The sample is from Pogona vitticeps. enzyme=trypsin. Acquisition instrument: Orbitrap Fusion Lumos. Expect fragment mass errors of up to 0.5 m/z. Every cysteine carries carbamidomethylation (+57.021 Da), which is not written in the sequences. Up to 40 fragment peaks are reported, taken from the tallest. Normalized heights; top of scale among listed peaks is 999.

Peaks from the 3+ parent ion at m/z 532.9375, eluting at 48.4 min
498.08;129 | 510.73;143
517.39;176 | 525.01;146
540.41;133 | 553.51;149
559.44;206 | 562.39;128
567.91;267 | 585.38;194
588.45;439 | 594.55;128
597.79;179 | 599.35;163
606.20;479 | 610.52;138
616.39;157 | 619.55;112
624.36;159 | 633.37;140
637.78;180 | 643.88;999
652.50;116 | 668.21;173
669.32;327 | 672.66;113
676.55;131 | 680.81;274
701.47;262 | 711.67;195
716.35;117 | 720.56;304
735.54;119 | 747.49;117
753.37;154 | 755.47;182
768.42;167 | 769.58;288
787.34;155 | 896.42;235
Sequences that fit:
* SLHSDEVQIADQVR - 99%
Mods: none | Chemical formula: C66H109N21O25 | Precursor error: +0.2 ppm | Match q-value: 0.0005 | Species: Pogona vitticeps | Residues whose order the peaks leave open: L2-E6, D11-R14
Explained peaks: y4 (517.39), y5 (588.45), y6 (701.47), y13^2+ (755.47), b6 (669.32), b7 (768.42), b8 (896.42)